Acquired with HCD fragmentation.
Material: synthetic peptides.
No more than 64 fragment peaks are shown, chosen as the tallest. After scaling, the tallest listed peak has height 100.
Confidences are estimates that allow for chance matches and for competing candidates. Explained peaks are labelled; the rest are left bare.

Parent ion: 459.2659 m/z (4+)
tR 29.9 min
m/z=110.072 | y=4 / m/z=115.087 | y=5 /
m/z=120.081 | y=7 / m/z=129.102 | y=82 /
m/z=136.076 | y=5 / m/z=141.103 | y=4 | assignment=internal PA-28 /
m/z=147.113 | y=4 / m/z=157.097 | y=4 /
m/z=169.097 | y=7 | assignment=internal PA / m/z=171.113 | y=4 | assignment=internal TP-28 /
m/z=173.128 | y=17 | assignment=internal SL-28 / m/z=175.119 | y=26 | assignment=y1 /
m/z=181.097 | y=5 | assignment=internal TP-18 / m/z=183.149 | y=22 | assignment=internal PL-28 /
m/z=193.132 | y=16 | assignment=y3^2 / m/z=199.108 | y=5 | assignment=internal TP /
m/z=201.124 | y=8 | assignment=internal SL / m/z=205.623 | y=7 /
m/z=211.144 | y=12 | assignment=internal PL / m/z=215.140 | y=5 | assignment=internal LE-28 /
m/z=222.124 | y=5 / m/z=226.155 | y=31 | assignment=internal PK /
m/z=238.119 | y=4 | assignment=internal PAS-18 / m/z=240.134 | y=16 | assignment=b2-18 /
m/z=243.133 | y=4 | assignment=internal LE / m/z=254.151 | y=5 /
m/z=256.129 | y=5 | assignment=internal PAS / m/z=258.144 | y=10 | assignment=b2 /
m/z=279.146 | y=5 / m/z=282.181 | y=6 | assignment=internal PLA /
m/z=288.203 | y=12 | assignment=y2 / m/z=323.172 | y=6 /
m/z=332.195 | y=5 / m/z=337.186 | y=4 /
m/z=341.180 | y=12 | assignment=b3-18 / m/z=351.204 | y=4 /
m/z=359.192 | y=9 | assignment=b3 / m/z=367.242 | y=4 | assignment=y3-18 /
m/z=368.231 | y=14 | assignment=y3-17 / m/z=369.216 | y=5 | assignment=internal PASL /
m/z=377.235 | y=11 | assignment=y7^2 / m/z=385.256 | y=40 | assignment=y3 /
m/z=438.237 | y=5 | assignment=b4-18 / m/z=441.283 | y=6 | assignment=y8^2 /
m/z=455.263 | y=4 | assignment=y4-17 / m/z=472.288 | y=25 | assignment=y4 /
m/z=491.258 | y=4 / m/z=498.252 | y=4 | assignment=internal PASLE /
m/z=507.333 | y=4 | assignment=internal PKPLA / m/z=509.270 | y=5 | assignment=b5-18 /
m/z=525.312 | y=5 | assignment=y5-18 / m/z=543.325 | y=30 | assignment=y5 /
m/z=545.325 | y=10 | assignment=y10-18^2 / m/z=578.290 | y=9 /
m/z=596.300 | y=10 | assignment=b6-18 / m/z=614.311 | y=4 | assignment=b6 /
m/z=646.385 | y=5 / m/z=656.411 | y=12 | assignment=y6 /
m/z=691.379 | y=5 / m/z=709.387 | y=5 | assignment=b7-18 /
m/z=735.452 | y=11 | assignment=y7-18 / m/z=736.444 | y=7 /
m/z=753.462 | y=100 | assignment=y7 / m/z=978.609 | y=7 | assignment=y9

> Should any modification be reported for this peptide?
No, none to report.

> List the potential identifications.
EKTPASLEPKPLASPIR
Chance of being right: 0.99
Other possibilities: nothing close

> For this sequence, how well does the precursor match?
We calculate m/z 459.2663, so the error is -0.8 ppm.